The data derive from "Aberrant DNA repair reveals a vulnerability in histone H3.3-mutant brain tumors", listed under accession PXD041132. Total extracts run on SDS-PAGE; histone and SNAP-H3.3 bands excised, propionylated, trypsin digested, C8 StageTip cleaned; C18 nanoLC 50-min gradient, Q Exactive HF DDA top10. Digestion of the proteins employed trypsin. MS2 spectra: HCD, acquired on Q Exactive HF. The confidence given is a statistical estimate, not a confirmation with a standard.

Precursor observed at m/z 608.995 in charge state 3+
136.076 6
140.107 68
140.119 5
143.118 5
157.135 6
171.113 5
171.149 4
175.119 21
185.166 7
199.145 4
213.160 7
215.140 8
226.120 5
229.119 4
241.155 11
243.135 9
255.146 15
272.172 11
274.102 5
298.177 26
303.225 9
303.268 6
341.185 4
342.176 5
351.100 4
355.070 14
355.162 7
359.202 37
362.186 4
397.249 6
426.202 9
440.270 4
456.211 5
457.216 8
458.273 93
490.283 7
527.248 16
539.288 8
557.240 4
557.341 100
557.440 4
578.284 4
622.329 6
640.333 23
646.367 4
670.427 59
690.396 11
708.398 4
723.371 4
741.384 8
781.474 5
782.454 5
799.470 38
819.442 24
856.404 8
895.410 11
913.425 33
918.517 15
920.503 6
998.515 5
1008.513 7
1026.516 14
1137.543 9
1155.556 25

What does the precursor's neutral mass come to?
1823.963 Da, obtained as 3 × (m/z − 1.00728).

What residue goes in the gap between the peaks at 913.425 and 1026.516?
The distance between the peaks is 113.091, which fits the residue mass of leucine or isoleucine (L/I), 113.084.

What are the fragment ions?
175.119 [y1], 272.172 [y2], 359.202 [y3], 458.273 [y4], 557.341 [y5], 670.427 [y6], 799.470 [y7], 456.211 [b4], 527.248 [b5], 640.333 [b6], 741.384 [b7], 856.404 [b8], 913.425 [b9], 1026.516 [b10], 1155.556 [b11], 255.146 [y2-NH3], 342.176 [y3-NH3], 723.371 [b7-H2O], 895.410 [b9-H2O], 1008.513 [b10-H2O], 1137.543 [b11-H2O], 171.113 [a2], 998.515 [a10], 171.149 [internal VV-CO], 185.166 [internal IV-CO], 199.145 [internal VV], 213.160 [internal IV], 215.140 [internal IT], 226.120 [internal PQ], 243.135 [internal LE], 274.102 [internal TDG], 355.162 [internal PQE], 426.202 [internal PQEA], 539.288 [internal PQEAI]

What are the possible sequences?
TPQEAITDGLEIVVSPR, probability 98%

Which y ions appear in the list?
y1, y2, y3, y4, y5, y6 and y7.

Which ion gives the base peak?
The peak at m/z 557.341 is the ion y5, which here means the last 5 residues (VVSPR), charge 1+.